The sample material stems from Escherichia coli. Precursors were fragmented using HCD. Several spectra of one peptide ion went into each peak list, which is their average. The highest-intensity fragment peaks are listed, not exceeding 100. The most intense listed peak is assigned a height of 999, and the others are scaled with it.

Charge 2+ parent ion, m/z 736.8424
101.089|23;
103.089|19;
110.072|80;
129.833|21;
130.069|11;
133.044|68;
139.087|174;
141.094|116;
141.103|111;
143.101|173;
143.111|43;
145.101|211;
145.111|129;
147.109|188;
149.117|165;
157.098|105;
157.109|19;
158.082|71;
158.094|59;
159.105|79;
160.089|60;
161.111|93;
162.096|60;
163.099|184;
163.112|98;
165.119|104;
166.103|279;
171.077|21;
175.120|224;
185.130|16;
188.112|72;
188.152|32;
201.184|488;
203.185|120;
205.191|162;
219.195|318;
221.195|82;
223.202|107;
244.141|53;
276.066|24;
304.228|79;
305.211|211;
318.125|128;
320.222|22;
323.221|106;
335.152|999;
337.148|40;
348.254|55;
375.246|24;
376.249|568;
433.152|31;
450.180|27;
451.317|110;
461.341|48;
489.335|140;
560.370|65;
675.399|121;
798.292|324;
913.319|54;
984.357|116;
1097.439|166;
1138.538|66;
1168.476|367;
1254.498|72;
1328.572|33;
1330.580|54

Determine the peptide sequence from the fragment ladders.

A precursor at m/z 736.8424 with charge 2+ means a neutral mass of 1471.670 Da.

The y series goes from the C-terminus, and its starting value is water plus a proton (19.018):
y1 175.120: +156.102 = R
y? 335.152: +160.032 = a gap, perhaps C + G
y? 450.180: +115.028 = D
y? 798.292: +348.112 = a stretch of undetermined residues
y? 913.319: +115.027 = D
y? 984.357: +71.038 = A
y? 1097.439: +113.082 = L/I
How far from the last y ion to MH+? 375.24 = A with the terminal +304.21

b ions in order from the N-terminus, measured from a proton (1.007):
b1 376.249: +375.242 = A with the terminal +304.21
b2 489.335: +113.086 = L/I
b3 560.370: +71.035 = A
b4 675.399: +115.029 = D
b? 1138.538: +463.139 = a stretch of undetermined residues
What remains between the final b ion and the whole peptide (MH+, less water)? 316.13 = a stretch of undetermined residues

Combined: [iTRAQ8plex]-ALAD(348.112 Da)D(160.032 Da)R. These steps give only the mass of each gap. Any L could be I.

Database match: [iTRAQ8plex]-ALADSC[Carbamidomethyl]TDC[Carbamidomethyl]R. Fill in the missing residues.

348.112 = SC[Carbamidomethyl]T (calculated 348.110)
160.032 = C[Carbamidomethyl] (calculated 160.031)
The whole peptide comes to 1471.670 Da, against 1471.670 measured.

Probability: 0.99
Fragment matches:
- imm. C(cam), 133.044
- y1-H2O, 157.109
- y1-NH3, 158.094
- y1, 175.120
- whole tag, 305.211
- y2-NH3, 318.125
- y2, 335.152
- a1, 348.254
- b1, 376.249
- y3-NH3, 433.152
- y3, 450.180
- a2, 461.341
- b2, 489.335
- b3, 560.370
- b4, 675.399
- y6, 798.292
- y7, 913.319
- y8, 984.357
- y9, 1097.439
- b8, 1138.538